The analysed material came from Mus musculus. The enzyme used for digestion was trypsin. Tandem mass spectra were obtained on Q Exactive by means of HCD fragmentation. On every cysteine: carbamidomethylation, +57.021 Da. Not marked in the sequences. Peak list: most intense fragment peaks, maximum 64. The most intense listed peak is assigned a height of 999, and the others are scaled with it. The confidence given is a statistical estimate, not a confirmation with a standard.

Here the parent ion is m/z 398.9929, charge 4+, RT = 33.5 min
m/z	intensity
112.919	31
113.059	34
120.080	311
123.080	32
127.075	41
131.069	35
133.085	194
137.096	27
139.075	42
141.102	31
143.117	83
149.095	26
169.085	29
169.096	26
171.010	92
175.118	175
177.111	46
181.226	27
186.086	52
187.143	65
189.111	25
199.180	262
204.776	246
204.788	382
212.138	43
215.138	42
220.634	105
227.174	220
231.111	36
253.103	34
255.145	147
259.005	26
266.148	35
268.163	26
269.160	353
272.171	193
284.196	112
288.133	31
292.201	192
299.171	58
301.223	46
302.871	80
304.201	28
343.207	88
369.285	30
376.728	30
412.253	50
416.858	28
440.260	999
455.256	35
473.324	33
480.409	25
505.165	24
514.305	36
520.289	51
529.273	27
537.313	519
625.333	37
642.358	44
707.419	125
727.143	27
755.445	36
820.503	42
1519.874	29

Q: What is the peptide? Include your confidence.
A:
1) LLGQFTLIGIPPAPR (0.99)

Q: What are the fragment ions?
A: 120.080 immonium F, 141.102 internal-PA-CO, 169.096 internal-PA, 175.118 y1, 186.086 internal-GQ, 187.143 internal-TL-CO, 199.180 a2, 215.138 internal-TL, 220.634 y4^2, 227.174 b2, 255.145 y2-NH3, 266.148 internal-PPA, 268.163 internal-GIP, 269.160 y5^2, 272.171 y2, 284.196 b3, 299.171 internal-LGQ, 343.207 y3, 412.253 b4, 440.260 y4, 520.289 y5-NH3, 537.313 y5, 642.358 b6-H2O, 707.419 y7, 755.445 b7-H2O, 820.503 y8

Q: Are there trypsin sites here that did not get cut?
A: No missed cleavages.

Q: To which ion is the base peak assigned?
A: You are looking at y4 at m/z 440.260, which corresponds to the last 4 residues (PAPR), charge 1+.

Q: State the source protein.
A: Stress-70 protein, mitochondrial (Hspa9, P38647), residues 499 to 513.

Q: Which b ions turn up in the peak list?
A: b2, b3 and b4.